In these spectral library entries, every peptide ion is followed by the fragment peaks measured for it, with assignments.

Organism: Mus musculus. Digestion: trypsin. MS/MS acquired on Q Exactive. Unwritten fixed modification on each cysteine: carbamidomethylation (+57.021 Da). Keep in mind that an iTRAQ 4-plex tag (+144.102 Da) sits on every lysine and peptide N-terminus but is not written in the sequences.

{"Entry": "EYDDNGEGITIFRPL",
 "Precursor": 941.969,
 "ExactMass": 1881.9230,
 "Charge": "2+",
 "data": [[110.071,13],[120.081,13,"imm(F)"],[136.075,18,"imm(Y)"],[145.108,23,"cleaved tag"],[175.119,28],[178.199,8],[229.154,31,"y2"],[233.129,7],[244.092,8,"internal GEG"],[246.156,100,"a1"],[260.136,12],[261.123,12],[262.151,9],[274.152,44,"b1"],[287.150,14],[288.203,7],[291.215,14],[368.120,9],[385.256,8,"y3"],[437.216,10,"b2"],[441.180,7],[469.175,16],[552.241,38,"b3"],[587.349,25],[600.311,12],[667.271,21,"b4"],[746.457,10,"y6"],[784.313,8],[811.444,7],[838.329,11,"b6"],[860.447,16],[916.559,31,"y8"],[967.379,8,"b7"],[1024.396,19,"b8"],[1102.622,18,"y10"],[1216.663,34,"y11"],[1331.700,13,"y12"],[1446.730,8,"y13"],[1738.814,8],[1739.852,8]]}
Probability: 99%

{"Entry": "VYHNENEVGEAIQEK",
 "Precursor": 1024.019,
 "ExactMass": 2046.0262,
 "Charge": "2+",
 "data": [[110.071,42,"imm(H)"],[145.108,46,"cleaved tag"],[145.113,29],[175.119,18],[216.183,19,"a1"],[228.183,12],[232.140,76],[244.092,17,"internal NE"],[244.176,42,"b1"],[252.109,27,"internal HN"],[258.108,28,"internal QE"],[273.134,28,"internal YH-CO"],[284.103,14],[290.146,12],[291.215,100,"y1"],[301.129,45,"internal YH"],[402.246,35,"y2-H2O"],[407.240,39,"b2"],[415.172,18,"internal YHN"],[420.257,58,"y2"],[478.277,20],[515.739,13,"b7++"],[516.305,43,"a3"],[530.308,28,"y3-H2O"],[531.289,69,"y3-NH3"],[544.298,23,"b3"],[547.302,21],[548.315,48,"y3"],[565.310,15],[624.239,14],[658.344,35,"b4"],[661.399,35,"y4"],[732.438,43,"y5"],[787.385,16,"b5"],[793.419,20],[901.418,16],[918.501,57,"y7"],[1006.540,18],[1017.570,20,"y8"],[1030.470,26,"b7"]]}
Probability: 99%

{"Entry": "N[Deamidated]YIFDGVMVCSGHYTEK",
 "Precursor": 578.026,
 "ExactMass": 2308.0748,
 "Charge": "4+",
 "data": [[104.053,22,"imm(M)"],[110.071,100,"imm(H)"],[120.081,66,"imm(F)"],[136.076,34,"imm(Y)"],[145.108,18,"cleaved tag"],[175.119,27],[203.122,41],[291.215,58,"y1"],[319.140,46],[383.156,29],[389.179,20],[420.261,17,"y2"],[423.200,51,"b2"],[454.194,16],[479.245,30],[508.289,21,"a3"],[521.306,50,"y3"],[536.284,78,"b3"],[563.260,60,"y8++"],[591.291,21],[592.294,24],[609.301,30],[610.303,32],[612.795,34,"y9++"],[678.315,24,"y10++"],[683.354,22,"b4"],[684.369,64,"y4"],[702.343,16],[704.375,29],[705.378,49],[722.387,20],[723.388,36],[766.392,20],[798.380,20,"b5"],[836.474,28],[855.402,60,"b6"],[881.419,20],[954.470,17,"b7"],[1010.461,38],[1125.512,17,"y8"]]}
Probability: 95%